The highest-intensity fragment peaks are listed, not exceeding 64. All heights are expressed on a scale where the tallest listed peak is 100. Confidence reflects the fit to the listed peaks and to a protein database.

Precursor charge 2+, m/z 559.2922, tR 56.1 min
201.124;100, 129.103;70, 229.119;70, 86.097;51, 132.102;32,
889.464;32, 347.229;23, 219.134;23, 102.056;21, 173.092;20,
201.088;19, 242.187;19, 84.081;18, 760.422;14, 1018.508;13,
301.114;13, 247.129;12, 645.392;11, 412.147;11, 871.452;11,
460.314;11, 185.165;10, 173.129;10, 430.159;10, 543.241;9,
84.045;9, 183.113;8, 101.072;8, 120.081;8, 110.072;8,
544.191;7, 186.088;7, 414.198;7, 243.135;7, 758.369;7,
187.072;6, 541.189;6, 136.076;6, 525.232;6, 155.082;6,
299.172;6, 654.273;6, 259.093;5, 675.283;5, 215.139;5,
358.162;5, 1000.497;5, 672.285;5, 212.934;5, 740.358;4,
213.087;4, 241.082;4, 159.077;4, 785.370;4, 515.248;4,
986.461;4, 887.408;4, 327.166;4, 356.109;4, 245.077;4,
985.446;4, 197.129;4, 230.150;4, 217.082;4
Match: VEEDGQLKSL
Match confidence: very strong
Modifications: none
Molecular formula: C47H80N12O19
Calculated monoisotopic mass: 1116.5663 Da
Bond coverage: 8 of 9
Protein match: DnaJ homolog subfamily B member 6 (DNAJB6, O75190)
Species: Homo sapiens
Stretches of unproven order: G5-Q6
Annotation:
- imm E-H2O, 84.045
- imm K-NH3, 84.081
- imm L/I, 86.097
- imm Q, 101.072
- imm E, 102.056
- y1, 132.102
- internal-GQ, 186.088
- a2, 201.124
- internal-ED-CO, 217.082
- y2, 219.134
- b2, 229.119
- internal-EE-H2O, 241.082
- internal-LK, 242.187
- internal-ED, 245.077
- internal-EE, 259.093
- internal-GQL, 299.172
- internal-DGQ, 301.114
- y3, 347.229
- b3, 358.162
- internal-DGQL, 414.198
- internal-EDGQ, 430.159
- y4, 460.314
- y6, 645.392
- y7, 760.422
- y8-H2O, 871.452
- y8, 889.464
- y9-H2O, 1000.497
- y9, 1018.508

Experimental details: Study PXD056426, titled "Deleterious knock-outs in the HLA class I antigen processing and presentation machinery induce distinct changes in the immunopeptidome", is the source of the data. The sample comes from Homo sapiens. Recorded for this sample: strain: HAP1; material: cultured cells; extract: HLA class I immunopeptides (W6/32 immunoprecipitation). The peptides under study were measured in the absence of a protease digestion step. Mass spectrometer: Q Exactive HF. Fragmentation method: HCD.